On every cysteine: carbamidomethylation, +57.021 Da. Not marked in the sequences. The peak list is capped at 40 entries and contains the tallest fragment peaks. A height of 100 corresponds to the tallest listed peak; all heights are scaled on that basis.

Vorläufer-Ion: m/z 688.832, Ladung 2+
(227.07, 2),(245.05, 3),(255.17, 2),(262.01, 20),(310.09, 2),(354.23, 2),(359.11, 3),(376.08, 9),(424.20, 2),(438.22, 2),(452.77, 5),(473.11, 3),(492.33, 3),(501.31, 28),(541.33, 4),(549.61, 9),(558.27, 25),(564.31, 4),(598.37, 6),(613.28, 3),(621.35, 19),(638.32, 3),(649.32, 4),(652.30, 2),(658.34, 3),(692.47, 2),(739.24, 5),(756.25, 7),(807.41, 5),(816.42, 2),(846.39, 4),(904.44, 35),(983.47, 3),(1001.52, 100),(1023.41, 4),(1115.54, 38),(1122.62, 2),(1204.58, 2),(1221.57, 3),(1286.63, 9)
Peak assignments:
1001.52 y10
1115.54 y11
904.44 y9
501.31 y10(2+)
558.27 y11(2+)
262.01 b2
621.35 y6
376.08 b3
549.61 y11-H2O(2+) or y11-NH3(2+)
756.25 b7
452.77 y9(2+)
807.41 y8
739.24 b7-NH3
564.31 y5
1023.41 b10
983.47 y10-H2O
245.05 b2-NH3
638.32 y12(2+)
359.11 b3-NH3
492.33 y10-H2O(2+)
1221.57 b12
473.11 b4
1204.58 b12-NH3
692.47 y7
255.17 y2
354.23 y3
1122.62 b11
Call: TCNPPDAGPIVVH (confidence 99%)
PTMs: only the fixed ones
Molecular formula: C59H93N17O19S
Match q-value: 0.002
Source protein: Receptor-type tyrosine-protein phosphatase S (Ptprs, B0V2N1)
Position in protein: 1535-1547
Precursor neutral mass: 1375.649 Da
Peptide ends: one end was not made by the enzyme

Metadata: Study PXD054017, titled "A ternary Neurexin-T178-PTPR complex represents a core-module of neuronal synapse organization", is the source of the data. Species in the dataset: Mus musculus and Rattus norvegicus. Sample details: material: brain membrane fraction; treatment: affinity purification with anti-PTPRS; method: Orbitrap Elite, CID top10. Cleaved with trypsin. Ions fragmented via CID. Low-resolution MS/MS; allow 0.5 m/z on fragment masses.